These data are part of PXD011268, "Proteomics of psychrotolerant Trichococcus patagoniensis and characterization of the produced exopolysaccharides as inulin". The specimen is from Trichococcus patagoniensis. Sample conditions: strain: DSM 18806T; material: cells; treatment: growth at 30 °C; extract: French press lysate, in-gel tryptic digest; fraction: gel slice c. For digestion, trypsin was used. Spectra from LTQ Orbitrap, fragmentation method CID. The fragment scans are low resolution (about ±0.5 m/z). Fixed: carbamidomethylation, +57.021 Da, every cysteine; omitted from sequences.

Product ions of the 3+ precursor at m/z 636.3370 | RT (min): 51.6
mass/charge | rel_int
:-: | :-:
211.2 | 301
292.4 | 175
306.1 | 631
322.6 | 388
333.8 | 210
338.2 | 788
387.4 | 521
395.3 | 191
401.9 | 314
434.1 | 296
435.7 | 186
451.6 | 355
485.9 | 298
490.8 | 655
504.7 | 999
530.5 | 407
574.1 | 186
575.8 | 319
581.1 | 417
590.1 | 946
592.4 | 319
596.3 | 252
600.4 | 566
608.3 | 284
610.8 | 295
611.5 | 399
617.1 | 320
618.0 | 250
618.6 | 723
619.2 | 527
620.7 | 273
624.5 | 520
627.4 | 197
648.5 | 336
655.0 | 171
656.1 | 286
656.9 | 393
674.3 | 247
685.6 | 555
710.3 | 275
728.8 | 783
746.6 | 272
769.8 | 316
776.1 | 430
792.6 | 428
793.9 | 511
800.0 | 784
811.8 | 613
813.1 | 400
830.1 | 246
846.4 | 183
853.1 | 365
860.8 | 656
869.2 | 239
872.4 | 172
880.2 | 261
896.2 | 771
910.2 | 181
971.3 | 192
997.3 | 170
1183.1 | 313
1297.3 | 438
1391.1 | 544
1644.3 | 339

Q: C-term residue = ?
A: Residue: arginine (R).

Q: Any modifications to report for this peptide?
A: No reportable modification.

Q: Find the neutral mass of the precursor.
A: 1905.989 Da, the result of (m/z minus 1.00728) times 3.

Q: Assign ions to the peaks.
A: 338.2 [y2 +YR]; 451.6 [y3 +L]; 710.3 [b7]; 592.4 [b12^2]; 728.8 [b14^2 +LC]; 611.5 [y4 or b6]

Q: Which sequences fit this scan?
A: VSLDPVVADISSLCLYR
Est. probability: 99%
Next best: none close

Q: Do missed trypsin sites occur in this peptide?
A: Zero.

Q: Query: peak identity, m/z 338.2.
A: The annotation at m/z 338.2 is y2, which stands for the last 2 residues (YR), charge 1+.

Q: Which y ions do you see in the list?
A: y2 and y3.